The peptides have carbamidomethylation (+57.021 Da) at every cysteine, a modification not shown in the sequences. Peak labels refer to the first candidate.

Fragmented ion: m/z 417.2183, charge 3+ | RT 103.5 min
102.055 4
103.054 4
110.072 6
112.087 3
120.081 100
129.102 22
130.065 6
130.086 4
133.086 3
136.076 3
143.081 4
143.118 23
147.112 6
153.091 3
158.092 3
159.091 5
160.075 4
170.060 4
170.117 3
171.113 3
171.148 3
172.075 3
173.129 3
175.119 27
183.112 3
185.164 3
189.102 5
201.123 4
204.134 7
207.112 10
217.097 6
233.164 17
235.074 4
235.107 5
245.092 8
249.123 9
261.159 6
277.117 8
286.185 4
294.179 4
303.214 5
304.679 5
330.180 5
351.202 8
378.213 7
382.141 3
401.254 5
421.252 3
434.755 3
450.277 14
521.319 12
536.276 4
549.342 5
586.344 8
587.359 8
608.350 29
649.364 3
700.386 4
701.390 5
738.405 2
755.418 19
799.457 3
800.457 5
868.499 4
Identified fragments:
y1	175.119
y2	303.214
y3	450.277
y4	521.319
y5	608.350
y5^2	304.679
y6	755.418
y6^2	378.213
y7	868.499
y7^2	434.755
b2	235.074
b3	382.141
y1-17	158.092
y2-17	286.185
int SF-28	207.112
int SF-18	217.097
int FL-28	233.164
int SF	235.107
int FL	261.159
imm. R-17	112.087
imm. F	120.081
First choice: M[Oxidation]SFLFSAFKR, probability 99%
PTMs: oxidation on M1
Molecular formula: C59H88N14O14S
Calculated mass: 1248.6325 Da
Share of listed intensity explained: 56%
Cleavages seen: 8 of 9
Protein: Charged multivesicular body protein 7 (CHMP7, Q8WUX9)
Position in protein: 31-40
Precursor neutral mass: 1248.633 Da
Residues whose order the peaks leave open: M1-S2

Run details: The sample was obtained from Homo sapiens. The sample: material: peripheral blood mononuclear cells; treatment: untreated control; extract: cytoplasmic proteins; method: LC-MS/MS, Q Exactive. Proteins were proteolysed with trypsin. Fragmentation mode: HCD.